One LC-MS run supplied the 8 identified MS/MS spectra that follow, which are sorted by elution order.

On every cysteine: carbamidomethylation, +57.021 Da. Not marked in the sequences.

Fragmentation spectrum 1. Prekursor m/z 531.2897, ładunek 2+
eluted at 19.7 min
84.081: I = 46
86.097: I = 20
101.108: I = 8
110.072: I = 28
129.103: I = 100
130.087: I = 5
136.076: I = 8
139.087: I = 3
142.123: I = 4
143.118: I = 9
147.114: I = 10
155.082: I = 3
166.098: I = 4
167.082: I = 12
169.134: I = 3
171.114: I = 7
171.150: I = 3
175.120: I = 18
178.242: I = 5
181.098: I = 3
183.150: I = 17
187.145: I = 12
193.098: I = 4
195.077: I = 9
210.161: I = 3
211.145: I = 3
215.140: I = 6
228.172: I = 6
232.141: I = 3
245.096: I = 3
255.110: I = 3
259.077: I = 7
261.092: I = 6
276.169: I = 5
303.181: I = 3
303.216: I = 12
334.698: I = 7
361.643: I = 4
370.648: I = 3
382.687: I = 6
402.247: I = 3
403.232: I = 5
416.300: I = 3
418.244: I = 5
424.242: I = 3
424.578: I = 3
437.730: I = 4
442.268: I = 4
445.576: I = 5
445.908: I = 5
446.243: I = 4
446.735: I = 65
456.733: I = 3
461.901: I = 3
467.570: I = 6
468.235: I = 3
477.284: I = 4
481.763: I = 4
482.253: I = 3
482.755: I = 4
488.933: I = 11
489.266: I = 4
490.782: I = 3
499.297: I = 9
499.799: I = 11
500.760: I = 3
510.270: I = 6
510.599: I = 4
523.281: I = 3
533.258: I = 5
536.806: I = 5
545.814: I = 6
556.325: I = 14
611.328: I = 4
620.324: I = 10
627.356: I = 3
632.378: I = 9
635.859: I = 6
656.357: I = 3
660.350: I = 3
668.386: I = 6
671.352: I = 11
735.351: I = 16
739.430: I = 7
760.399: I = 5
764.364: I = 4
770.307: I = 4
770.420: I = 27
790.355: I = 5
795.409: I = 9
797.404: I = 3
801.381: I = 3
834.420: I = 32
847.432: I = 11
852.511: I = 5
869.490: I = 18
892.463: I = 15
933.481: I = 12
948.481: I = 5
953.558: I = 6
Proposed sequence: KVVDAM(ox)VQR
Certainty: 90%
Precursor mass error: -4.8 ppm; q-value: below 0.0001
Interpreted peaks:
| m/z | ion |
|---|---|
| 84.081 | K-NH3 immonium |
| 834.420 | y7 |
| 770.420 | y7-CH4SO |
| 869.490 | y8-CH4SO |
| 175.120 | y1 |
| 735.351 | y6 |
| 556.325 | y5-CH4SO |
| 933.481 | y8 |
| 671.352 | y6-CH4SO |
| 620.324 | y5 |
| 499.297 | prec-CH4SO^2 |
| 101.108 | a1 |
| 228.172 | b2 |
| 442.268 | b4 |
| 211.145 | b2-NH3 |
| 402.247 | y3 |
| 303.181 | y2 |
| 210.161 | b2-H2O |
| 660.350 | b6 |

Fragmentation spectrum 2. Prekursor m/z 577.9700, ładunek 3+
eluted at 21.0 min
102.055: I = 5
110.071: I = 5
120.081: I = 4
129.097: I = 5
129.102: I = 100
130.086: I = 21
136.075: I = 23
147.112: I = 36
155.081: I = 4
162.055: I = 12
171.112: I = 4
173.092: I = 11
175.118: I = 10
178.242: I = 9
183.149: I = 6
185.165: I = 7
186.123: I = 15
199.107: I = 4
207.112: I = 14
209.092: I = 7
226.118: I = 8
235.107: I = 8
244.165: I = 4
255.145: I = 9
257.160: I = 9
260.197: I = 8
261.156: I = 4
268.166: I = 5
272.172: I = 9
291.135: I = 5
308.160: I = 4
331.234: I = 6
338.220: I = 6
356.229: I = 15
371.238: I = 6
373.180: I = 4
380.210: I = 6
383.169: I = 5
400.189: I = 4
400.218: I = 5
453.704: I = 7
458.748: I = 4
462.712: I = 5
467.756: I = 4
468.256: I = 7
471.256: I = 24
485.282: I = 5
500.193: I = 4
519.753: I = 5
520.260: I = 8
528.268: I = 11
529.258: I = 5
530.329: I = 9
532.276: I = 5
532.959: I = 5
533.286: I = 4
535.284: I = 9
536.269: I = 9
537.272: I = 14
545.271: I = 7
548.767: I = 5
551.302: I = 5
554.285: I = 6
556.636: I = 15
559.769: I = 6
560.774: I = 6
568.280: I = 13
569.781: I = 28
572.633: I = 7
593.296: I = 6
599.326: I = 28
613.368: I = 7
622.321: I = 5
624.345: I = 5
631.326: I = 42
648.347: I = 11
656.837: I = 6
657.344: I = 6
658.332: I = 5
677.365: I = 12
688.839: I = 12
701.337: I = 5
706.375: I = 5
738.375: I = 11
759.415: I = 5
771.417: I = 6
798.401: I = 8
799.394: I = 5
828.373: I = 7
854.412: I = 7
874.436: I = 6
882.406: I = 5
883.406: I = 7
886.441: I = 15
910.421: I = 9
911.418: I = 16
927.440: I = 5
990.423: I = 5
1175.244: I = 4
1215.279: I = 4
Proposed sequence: AGKVDPTEEKM(ox)AQAIK
Certainty: 99%
Precursor mass error: +0.5 ppm; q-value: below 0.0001
Interpreted peaks:
| m/z | ion |
|---|---|
| 129.102 | y1-H2O |
| 631.326 | y11^2 |
| 147.112 | y1 |
| 599.326 | y11-CH4SO^2 |
| 471.256 | b5 |
| 130.086 | y1-NH3 |
| 356.229 | b4 |
| 556.636 | prec-CH4SO^3 |
| 688.839 | y12^2 |
| 677.365 | y6 |
| 528.268 | b10^2 |
| 738.375 | y13^2 |
| 535.284 | y14^3 |
| 257.160 | b3 |
| 910.421 | b9-NH3 |
| 530.329 | y5 |
| 798.401 | b8 |
| 260.197 | y2 |
| 613.368 | y6-CH4SO |
| 657.344 | y12-CH4SO^2+i |
| 656.837 | y12-CH4SO^2 |
| 331.234 | y3 |
| 338.220 | b4-H2O |
| 927.440 | b9 |
| 102.055 | E immonium |
| 701.337 | b13^2 |
| 622.321 | y11-H2O^2 |
| 519.753 | b10-NH3^2 |
| 400.218 | internal GKVD |
| 706.375 | y13-CH4SO^2 |
| 532.276 | y9^2 |
| 458.748 | y8-H2O^2 |
| 467.756 | y8^2 |
| 120.081 | b3-H2O^2 |

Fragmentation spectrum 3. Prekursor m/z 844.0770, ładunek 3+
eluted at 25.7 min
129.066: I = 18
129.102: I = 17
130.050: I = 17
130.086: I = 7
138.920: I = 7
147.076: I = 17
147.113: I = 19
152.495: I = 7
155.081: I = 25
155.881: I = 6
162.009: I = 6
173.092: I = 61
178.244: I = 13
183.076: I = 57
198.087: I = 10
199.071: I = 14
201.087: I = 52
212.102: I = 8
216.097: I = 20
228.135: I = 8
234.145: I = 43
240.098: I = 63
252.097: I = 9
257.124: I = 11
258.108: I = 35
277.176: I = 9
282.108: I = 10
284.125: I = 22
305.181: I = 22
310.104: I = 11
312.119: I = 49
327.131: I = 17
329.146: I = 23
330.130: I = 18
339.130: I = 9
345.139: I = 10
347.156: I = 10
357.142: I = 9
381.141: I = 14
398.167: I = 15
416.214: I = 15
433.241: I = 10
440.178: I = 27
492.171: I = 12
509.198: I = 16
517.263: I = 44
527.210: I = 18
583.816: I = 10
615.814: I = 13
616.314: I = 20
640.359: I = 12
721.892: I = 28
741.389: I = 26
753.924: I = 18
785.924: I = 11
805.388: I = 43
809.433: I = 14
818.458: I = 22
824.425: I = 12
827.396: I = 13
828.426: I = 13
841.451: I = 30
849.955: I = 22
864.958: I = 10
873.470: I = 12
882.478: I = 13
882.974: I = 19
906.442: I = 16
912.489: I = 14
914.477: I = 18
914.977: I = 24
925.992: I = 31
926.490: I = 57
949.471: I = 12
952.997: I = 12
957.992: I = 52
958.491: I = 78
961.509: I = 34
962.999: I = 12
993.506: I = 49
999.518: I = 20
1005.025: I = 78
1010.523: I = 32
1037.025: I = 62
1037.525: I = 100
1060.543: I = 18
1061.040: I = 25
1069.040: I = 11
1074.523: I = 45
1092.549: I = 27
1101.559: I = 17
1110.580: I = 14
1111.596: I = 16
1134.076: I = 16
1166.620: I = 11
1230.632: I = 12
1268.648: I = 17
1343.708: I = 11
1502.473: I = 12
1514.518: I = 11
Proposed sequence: EAEQSASEQQVLRPATPM(ox)QQASK
Certainty: 99%
Precursor mass error: -1.5 ppm; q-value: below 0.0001
Interpreted peaks:
| m/z | ion |
|---|---|
| 1037.525 | y19^2+i |
| 1005.025 | y19-CH4SO^2 |
| 958.491 | y17^2+i |
| 1037.025 | y19^2 |
| 173.092 | a2 |
| 183.076 | b2-H2O |
| 926.490 | y17-CH4SO^2+i |
| 201.087 | b2 |
| 957.992 | y17^2 |
| 993.506 | y18^2 |
| 312.119 | b3-H2O |
| 1074.523 | y10 |
| 234.145 | y2 |
| 805.388 | y7 |
| 961.509 | y18-CH4SO^2 |
| 1010.523 | y10-CH4SO |
| 925.992 | y17-CH4SO^2 |
| 721.892 | y13^2 |
| 440.178 | b4-H2O |
| 1092.549 | y20-NH3^2 |
| 741.389 | y7-CH4SO |
| 914.977 | y16^2+i |
| 329.146 | internal AEQ |
| 849.955 | y15^2 |
| 305.181 | y3 |
| 616.314 | y11^2+i |
| 882.974 | y16-CH4SO^2+i |
| 147.113 | y1 |
| 753.924 | y14-CH4SO^2 |
| 330.130 | b3 |
| 914.477 | y16^2 |
| 527.210 | b5-H2O |
| 327.131 | internal EQS-H2O |
| 129.102 | y1-H2O |
| 906.442 | y8 |
| 416.214 | y4-NH3 |
| 615.814 | y11^2 |
| 882.478 | y16-CH4SO^2 |
| 1230.632 | y11 |
| 949.471 | y17-NH3^2 |
| 1343.708 | y12 |
| 1166.620 | y11-CH4SO |
| 785.924 | y14^2 |
| 433.241 | y4 |
| 583.816 | y11-CH4SO^2 |
| 345.139 | internal EQS |
| 130.086 | y1-NH3 |

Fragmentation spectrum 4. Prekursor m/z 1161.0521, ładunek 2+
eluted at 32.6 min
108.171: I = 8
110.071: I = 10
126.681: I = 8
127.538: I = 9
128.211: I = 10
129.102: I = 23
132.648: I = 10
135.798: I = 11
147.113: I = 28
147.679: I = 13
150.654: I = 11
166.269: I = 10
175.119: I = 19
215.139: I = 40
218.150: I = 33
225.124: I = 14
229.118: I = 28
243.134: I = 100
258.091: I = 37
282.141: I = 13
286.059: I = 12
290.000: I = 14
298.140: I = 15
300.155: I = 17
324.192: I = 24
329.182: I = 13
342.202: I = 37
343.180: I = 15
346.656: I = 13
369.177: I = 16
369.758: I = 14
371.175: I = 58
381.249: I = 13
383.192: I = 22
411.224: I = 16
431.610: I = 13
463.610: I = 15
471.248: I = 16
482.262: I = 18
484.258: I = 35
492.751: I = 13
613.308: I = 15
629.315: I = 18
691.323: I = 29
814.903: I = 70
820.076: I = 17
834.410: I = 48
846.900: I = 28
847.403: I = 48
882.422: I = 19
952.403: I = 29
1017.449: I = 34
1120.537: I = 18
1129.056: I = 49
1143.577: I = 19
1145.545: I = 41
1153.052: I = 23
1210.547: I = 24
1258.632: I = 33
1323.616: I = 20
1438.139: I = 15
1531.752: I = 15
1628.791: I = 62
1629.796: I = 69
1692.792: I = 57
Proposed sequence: ELVESAPCIIKENM(ox)SQEEAK
Certainty: 90%
Precursor mass error: -1.3 ppm; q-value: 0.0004
Interpreted peaks:
| m/z | ion |
|---|---|
| 243.134 | b2 |
| 814.903 | y14-CH4SO^2 |
| 1629.796 | y14-CH4SO+i |
| 1628.791 | y14-CH4SO |
| 371.175 | internal PCI |
| 1692.792 | y14 |
| 1129.056 | prec-CH4SO^2 |
| 847.403 | y14^2+i |
| 1145.545 | y10-CH4SO |
| 215.139 | a2 |
| 342.202 | b3 |
| 484.258 | internal PCII |
| 1017.449 | y9-CH4SO |
| 218.150 | y2 |
| 1258.632 | y11-CH4SO |
| 952.403 | y8 |
| 691.323 | y6 |
| 846.900 | y14^2 |
| 147.113 | y1 |
| 324.192 | b3-H2O |
| 129.102 | y1-H2O |
| 882.422 | y15^2 |
| 629.315 | b6 |
| 471.248 | b4 |
| 1531.752 | y13-CH4SO |
| 225.124 | b2-H2O |
| 329.182 | y3-H2O |

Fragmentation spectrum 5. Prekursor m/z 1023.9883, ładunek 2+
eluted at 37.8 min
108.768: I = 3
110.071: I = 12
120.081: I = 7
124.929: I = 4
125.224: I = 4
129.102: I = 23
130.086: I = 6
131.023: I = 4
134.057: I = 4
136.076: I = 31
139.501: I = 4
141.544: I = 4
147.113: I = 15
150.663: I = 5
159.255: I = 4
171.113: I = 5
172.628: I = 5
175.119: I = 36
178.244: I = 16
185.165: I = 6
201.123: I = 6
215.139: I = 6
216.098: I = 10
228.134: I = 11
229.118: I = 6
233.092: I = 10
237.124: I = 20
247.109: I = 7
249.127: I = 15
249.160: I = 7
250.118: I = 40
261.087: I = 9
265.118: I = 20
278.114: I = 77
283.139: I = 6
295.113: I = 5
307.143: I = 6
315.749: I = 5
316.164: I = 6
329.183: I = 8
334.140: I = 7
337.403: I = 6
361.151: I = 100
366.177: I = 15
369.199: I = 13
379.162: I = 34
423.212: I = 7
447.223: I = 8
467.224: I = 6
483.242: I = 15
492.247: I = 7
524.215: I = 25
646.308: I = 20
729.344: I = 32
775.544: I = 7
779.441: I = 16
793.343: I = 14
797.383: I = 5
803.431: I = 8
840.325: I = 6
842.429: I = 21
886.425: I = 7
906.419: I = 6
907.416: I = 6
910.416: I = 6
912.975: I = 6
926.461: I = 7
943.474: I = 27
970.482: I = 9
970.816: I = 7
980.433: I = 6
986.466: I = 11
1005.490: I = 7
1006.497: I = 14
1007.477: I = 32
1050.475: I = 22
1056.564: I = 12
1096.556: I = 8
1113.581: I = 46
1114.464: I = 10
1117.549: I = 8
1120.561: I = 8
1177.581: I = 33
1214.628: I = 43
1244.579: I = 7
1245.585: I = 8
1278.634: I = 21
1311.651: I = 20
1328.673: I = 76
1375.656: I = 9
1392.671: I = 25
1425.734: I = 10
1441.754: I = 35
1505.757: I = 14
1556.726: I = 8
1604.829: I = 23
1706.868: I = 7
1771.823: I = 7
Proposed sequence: NYTYLNTGLTIM(ox)YNGHR
Certainty: 99%
Precursor mass error: -0.4 ppm; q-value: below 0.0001
Interpreted peaks:
| m/z | ion |
|---|---|
| 361.151 | b3-H2O |
| 278.114 | b2 |
| 1328.673 | y12-CH4SO |
| 1113.581 | y10-CH4SO |
| 1214.628 | y11-CH4SO |
| 250.118 | a2 |
| 175.119 | y1 |
| 1441.754 | y13-CH4SO |
| 379.162 | b3 |
| 1177.581 | y10 |
| 1007.477 | y8 |
| 729.344 | y6-CH4SO |
| 136.076 | Y immonium |
| 943.474 | y8-CH4SO |
| 524.215 | b4-H2O |
| 1392.671 | y12 |
| 1604.829 | y14-CH4SO |
| 842.429 | y7-CH4SO |
| 1278.634 | y11 |
| 646.308 | y5 |
| 483.242 | y4 |
| 1505.757 | y13 |
| 793.343 | y6 |
| 369.199 | y3 |
| 110.071 | H immonium |
| 1056.564 | y9-CH4SO |
| 261.087 | b2-NH3 |
| 1375.656 | y12-NH3 |
| 329.183 | internal LNT |
| 1120.561 | y9 |
| 492.247 | internal TYLN |
| 907.416 | y7+i |
| 906.419 | y7 |

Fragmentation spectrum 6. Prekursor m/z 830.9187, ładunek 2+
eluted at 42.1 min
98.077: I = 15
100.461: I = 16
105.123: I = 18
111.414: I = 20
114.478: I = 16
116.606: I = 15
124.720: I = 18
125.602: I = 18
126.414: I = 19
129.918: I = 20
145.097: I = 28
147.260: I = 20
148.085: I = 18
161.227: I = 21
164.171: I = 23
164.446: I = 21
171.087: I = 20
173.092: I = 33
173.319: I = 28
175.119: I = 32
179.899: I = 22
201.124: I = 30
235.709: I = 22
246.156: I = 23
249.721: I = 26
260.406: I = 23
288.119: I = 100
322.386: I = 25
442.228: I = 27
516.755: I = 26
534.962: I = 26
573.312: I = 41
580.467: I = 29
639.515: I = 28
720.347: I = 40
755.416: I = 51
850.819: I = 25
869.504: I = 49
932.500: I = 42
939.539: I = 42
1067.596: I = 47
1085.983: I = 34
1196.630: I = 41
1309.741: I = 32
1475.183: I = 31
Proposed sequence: TADIEQALVM(ox)GAQAAR
Certainty: 90%
Precursor mass error: -1.3 ppm; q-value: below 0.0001
Interpreted peaks:
| m/z | ion |
|---|---|
| 288.119 | b3 |
| 755.416 | y8-CH4SO |
| 1067.596 | y11-CH4SO |
| 932.500 | y9 |
| 939.539 | y10-CH4SO |
| 573.312 | y6 |
| 720.347 | y7 |
| 173.092 | b2 |
| 175.119 | y1 |
| 145.097 | a2 |
| 442.228 | internal IEQA |
| 246.156 | y2 |

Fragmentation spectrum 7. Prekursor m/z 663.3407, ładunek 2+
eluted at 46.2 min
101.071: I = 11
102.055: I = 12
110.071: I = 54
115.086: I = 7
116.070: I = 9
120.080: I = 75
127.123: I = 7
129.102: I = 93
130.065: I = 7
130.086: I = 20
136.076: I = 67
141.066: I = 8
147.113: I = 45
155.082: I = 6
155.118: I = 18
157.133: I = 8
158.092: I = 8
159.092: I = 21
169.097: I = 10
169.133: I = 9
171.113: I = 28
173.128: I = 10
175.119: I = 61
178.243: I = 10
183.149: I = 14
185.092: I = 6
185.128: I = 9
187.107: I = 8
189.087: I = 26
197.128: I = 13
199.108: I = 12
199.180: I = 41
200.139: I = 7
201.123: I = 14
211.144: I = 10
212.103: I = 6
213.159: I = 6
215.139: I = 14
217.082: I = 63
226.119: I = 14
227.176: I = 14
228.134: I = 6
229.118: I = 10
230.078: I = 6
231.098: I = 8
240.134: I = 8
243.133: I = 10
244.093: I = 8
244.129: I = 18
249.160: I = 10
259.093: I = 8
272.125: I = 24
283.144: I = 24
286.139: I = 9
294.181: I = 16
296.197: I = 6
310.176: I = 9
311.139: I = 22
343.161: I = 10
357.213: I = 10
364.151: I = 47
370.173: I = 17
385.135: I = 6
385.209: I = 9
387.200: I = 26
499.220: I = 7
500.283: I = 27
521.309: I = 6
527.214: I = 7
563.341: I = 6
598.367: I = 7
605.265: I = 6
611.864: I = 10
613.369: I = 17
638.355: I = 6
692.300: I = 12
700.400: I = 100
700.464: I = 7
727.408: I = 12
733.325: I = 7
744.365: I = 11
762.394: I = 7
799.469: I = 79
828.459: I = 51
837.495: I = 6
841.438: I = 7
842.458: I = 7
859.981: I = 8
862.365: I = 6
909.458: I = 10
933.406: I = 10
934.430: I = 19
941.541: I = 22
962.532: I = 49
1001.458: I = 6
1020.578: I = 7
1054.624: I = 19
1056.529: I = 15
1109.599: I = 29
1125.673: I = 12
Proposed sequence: SEFYVSILPDR
Certainty: 99%
Precursor mass error: +0.4 ppm; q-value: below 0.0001
Interpreted peaks:
| m/z | ion |
|---|---|
| 700.400 | y6 |
| 799.469 | y7 |
| 120.080 | F immonium |
| 136.076 | Y immonium |
| 217.082 | b2 |
| 175.119 | y1 |
| 962.532 | y8 |
| 364.151 | b3 |
| 1109.599 | y9 |
| 500.283 | y4 |
| 387.200 | y3 |
| 189.087 | a2 |
| 613.369 | y5 |
| 370.173 | y3-NH3 |
| 102.055 | E immonium |
| 158.092 | y1-NH3 |
| 527.214 | b4 |
| 499.220 | a4 |

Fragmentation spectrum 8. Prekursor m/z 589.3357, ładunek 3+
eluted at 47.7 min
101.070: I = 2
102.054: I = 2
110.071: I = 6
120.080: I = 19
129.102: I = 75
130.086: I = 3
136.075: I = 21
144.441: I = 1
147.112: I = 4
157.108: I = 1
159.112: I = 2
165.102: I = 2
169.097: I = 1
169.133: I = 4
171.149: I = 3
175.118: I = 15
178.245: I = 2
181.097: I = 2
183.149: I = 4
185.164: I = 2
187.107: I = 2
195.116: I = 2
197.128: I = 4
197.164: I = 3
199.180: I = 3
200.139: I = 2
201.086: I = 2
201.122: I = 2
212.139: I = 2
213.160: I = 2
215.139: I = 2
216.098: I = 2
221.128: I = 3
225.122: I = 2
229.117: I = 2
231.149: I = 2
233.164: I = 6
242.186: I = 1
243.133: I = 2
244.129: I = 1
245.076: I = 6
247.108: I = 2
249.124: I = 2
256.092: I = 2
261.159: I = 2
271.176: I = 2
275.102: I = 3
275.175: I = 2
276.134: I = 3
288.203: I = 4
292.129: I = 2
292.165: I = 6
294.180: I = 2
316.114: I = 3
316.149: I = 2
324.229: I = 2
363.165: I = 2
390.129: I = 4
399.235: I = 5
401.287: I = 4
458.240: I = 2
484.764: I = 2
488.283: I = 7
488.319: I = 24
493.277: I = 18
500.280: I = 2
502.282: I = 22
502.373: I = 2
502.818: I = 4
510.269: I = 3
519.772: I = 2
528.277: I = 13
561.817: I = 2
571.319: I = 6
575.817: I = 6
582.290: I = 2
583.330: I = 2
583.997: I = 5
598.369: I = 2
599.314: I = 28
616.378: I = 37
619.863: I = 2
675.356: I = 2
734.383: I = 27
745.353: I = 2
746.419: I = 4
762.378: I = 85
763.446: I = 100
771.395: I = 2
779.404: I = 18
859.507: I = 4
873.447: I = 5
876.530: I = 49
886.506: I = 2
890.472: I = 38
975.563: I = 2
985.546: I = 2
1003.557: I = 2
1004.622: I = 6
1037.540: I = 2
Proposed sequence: RLEEAYKIFQSLLR
Certainty: 99%
Precursor mass error: -1.9 ppm; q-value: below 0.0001
Interpreted peaks:
| m/z | ion |
|---|---|
| 763.446 | y6 |
| 762.378 | b6 |
| 876.530 | y7 |
| 890.472 | b7 |
| 616.378 | y5 |
| 599.314 | b5 |
| 734.383 | a6 |
| 488.319 | y4 |
| 502.282 | b8^2 |
| 136.075 | Y immonium |
| 120.080 | F immonium |
| 493.277 | b8-H2O^2 |
| 175.118 | y1 |
| 528.277 | b4 |
| 233.164 | internal IF-CO |
| 292.165 | internal YK |
| 571.319 | a5 |
| 1004.622 | y8 |
| 575.817 | b9^2 |
| 873.447 | b7-NH3 |
| 399.235 | b3 |
| 502.818 | y8^2 |
| 288.203 | y2 |
| 401.287 | y3 |
| 746.419 | y6-NH3 |
| 859.507 | y7-NH3 |
| 510.269 | b4-H2O |
| 276.134 | internal FQ |
| 102.054 | E immonium |
| 598.369 | y5-H2O |
| 975.563 | a8 |
| 271.176 | y2-NH3 |
| 201.122 | internal SL |
| 745.353 | b6-NH3 |
| 261.159 | internal IF |
| 582.290 | b5-NH3 |
| 363.165 | internal FQS |
| 583.330 | prec-H2O^3 |
| 500.280 | a4 |
| 215.139 | internal LE-CO |
| 101.070 | Q immonium |
| 1003.557 | b8 |
| 243.133 | internal LE |
| 619.863 | y10^2 |
| 985.546 | b8-H2O |
| 201.086 | internal EA |
| 216.098 | internal QS |
| 225.122 | internal LE-H2O |
| 157.108 | y1-H2O |
| 242.186 | internal KI |

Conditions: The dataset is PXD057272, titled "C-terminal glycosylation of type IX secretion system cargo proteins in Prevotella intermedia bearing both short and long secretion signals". The sample material stems from Prevotella intermedia ATCC 25611 = DSM 20706. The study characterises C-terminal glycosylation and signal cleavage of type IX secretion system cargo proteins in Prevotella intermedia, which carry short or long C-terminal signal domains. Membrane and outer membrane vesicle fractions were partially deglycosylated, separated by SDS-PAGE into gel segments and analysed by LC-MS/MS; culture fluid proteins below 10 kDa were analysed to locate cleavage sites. Experimental condition: strain: ATCC 25611; medium: brain-heart infusion and tryptic soy broth with hemin, vitamin K and cysteine; time: 24 h growth. Protein digestion was performed with trypsin. The measurements were made on Orbitrap Fusion Lumos.